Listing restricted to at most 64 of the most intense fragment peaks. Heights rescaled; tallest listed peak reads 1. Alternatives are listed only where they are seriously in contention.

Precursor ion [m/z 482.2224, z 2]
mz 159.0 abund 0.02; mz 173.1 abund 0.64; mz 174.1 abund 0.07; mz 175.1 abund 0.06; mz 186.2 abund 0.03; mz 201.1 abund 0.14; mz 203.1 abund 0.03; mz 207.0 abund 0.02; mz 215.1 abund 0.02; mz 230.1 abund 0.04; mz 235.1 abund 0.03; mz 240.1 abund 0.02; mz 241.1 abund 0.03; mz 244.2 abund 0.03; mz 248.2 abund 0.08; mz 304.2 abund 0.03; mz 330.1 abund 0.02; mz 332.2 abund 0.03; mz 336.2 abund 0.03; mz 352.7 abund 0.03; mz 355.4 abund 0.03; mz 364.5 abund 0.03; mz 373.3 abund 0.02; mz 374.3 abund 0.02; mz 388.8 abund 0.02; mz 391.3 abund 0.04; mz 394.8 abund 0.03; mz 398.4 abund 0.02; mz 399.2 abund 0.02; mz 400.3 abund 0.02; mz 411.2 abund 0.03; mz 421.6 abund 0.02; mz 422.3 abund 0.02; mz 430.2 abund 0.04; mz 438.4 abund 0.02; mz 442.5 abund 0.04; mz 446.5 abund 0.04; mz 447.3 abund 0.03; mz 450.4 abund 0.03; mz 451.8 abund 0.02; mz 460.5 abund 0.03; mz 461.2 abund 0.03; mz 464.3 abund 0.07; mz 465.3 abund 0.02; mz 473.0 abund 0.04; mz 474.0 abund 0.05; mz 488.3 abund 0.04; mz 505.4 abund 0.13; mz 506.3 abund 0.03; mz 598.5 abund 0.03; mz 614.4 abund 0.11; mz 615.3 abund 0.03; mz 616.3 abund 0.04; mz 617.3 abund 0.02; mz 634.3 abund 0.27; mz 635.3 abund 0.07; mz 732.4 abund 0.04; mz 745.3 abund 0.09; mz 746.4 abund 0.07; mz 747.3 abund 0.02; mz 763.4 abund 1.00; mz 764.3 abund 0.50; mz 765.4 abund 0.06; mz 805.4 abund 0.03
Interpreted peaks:
y2+ +ER 304.2
y3+ +S 391.3
y4+ +N 505.4
y5+ +E 634.3
y6+ +E 763.4
b2+ +SI 201.1
y4-NH3+ 488.3
y5-H2O+ 616.3
y6-H2O+ 745.3
a2+ 173.1
y4+ M+1 506.3
y5+ M+1 635.3
y6+ M+1 764.3
Peptide: SIEENSER 0.99
Calculated mass: 962.4305 Da | Mass error: -0.3 ppm | Backbone bonds with an ion: 5 of 7 | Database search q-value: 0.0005 | Neutral mass: 962.430 Da | Residues the ladder does not order: S1-I2, E7-R8

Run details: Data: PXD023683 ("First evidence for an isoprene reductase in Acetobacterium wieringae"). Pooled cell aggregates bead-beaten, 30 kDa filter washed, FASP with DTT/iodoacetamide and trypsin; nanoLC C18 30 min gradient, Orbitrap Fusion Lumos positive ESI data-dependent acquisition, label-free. Conditions of this sample: organism: enrichment culture (Acetobacterium wieringae and Comamonas sp.); material: cells; medium: H2/bicarbonate minimal medium; treatment: no isoprene; time: 10 days. Digestion enzyme: trypsin. Acquisition details: instrument Orbitrap Fusion Lumos, fragmentation HCD. Low-resolution MS/MS; allow 0.5 m/z on fragment masses.